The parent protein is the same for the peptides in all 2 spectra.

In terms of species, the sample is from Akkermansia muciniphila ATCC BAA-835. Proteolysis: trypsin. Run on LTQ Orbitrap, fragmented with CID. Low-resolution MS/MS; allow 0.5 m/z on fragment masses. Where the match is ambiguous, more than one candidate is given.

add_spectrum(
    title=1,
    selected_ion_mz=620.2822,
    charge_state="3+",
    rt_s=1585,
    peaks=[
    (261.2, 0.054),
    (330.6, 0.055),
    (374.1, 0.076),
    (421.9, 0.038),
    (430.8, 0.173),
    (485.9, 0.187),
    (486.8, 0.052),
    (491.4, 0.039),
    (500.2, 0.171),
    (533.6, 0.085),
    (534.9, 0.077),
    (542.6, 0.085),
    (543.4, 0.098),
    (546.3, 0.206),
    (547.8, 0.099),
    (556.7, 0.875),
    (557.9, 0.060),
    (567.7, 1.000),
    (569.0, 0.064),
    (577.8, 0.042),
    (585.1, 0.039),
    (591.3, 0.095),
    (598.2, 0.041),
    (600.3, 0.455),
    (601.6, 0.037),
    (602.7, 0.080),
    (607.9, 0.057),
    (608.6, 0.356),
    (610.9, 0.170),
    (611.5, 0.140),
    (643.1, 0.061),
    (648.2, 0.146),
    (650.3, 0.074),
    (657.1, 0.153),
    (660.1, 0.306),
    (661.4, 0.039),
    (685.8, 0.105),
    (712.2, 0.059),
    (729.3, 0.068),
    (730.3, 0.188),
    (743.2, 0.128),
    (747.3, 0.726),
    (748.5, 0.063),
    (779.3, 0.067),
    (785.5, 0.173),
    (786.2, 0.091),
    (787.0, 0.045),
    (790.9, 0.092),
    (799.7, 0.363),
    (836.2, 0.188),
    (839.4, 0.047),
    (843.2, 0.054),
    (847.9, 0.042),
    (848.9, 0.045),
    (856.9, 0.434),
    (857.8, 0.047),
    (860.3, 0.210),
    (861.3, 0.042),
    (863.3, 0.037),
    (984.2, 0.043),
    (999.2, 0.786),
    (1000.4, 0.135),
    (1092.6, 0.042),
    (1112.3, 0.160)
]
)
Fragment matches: y5 = 546.3, y6 +N = 660.1, y6^2 = 330.6, y7 +S = 747.3, y8 +I = 860.3, y8^2 = 430.8, b6 = 650.3, b7 +E = 779.3, b8 +G = 836.2, b9 +Y = 999.2, b9^2 = 500.2, b10 +I = 1112.3, b10^2 = 556.7, b11^2 +S = 600.3, b12^2 +N = 657.1, b13^2 +G = 685.8, b14^2 +D = 743.2, b15^2 +I = 799.7, b16^2 +N = 856.9, y6-NH3 = 643.1, y7-H2O = 729.3, y7-NH3 = 730.3, b5-NH3 = 485.9, b10-H2O^2 = 547.8, b11-H2O^2 = 591.3, b12-H2O^2 = 648.2, b15-H2O^2 = 790.9, b5-NH3+i = 486.8, y7+i = 748.5, y8+i = 861.3, b9+i = 1000.4
Proposed peptide: KGDSDFEGYISNGDINK (probable, 90%)

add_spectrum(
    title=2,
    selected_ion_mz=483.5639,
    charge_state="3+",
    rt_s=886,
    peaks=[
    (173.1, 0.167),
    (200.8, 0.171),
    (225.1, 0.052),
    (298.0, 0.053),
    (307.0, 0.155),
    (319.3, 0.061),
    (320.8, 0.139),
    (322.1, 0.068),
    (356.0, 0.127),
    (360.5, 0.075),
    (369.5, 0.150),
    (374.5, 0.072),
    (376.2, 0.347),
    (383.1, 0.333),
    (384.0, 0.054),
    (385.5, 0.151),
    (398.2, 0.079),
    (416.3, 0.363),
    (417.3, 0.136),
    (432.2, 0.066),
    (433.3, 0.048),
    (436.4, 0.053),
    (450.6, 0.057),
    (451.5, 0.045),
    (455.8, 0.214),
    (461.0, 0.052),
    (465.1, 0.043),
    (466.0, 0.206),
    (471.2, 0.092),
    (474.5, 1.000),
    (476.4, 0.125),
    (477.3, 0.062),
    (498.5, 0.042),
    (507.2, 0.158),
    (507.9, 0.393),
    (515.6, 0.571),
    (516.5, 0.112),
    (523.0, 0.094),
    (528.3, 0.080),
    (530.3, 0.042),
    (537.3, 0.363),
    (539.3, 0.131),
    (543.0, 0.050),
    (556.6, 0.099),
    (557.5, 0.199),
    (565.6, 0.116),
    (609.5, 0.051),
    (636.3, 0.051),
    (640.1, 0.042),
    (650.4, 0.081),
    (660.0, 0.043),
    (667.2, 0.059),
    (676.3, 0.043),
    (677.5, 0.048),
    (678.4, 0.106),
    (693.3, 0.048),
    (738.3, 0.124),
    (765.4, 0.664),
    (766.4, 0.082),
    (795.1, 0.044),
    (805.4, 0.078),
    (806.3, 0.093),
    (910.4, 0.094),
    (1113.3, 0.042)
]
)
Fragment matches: y3 +SGR = 319.3, y4 +G = 376.2, y5 +Y = 539.3, b6 = 667.2, b7 +A = 738.3, b7^2 = 369.5, b8^2 +G = 398.2, b9 +D = 910.4, b9^2 = 455.8, b10^2 +Y = 537.3, b11^2 +G = 565.6, b12^2 +S = 609.5, y6-H2O = 636.3, y7-H2O = 693.3, b10-H2O^2 = 528.3
Proposed peptide: LHVTESAGDYGSGR (secure, 99%)

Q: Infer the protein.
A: Glycoside hydrolase family 31 (Amuc_1008, B2UQU9).

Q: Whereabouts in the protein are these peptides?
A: LHVTESAGDYGSGR (1061-1074), KGDSDFEGYISNGDINK (1114-1130).

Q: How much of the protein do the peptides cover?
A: Coverage: 31 of 1311 residues, 2%.